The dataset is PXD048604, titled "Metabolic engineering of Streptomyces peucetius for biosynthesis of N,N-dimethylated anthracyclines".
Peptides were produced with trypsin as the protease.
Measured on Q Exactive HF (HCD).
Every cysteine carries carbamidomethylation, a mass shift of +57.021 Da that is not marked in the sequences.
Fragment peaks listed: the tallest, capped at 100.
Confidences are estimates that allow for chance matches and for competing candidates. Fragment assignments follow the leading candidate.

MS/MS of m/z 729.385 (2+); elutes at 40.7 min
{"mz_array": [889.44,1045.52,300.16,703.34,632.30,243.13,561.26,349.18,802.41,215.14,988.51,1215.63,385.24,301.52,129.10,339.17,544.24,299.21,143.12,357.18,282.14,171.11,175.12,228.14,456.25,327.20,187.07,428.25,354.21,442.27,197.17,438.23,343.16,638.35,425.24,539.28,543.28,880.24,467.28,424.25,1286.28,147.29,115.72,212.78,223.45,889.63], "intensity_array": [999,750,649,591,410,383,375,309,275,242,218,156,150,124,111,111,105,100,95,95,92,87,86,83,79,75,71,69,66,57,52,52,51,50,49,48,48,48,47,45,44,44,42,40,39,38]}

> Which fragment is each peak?
175.12 → y1
349.18 → y3
561.26 → y5
632.30 → y6
703.34 → y7
802.41 → y8
889.44 → y9
988.51 → y10
1045.52 → y11
1215.63 → y13
243.13 → b2
300.16 → b3
544.24 → y5-NH3
343.16 → y7-H2O^2
282.14 → b3-H2O
638.35 → b7-H2O
215.14 → a2
143.12 → int(GL-CO)
171.11 → int(GL)
187.07 → int(EG)
228.14 → int(GLG)
327.20 → int(GLGV)
357.18 → int(EGLG)

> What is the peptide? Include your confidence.
IEGLGVSVAAPDSSR (prob. 0.99)

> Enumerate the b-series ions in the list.
b2 and b3.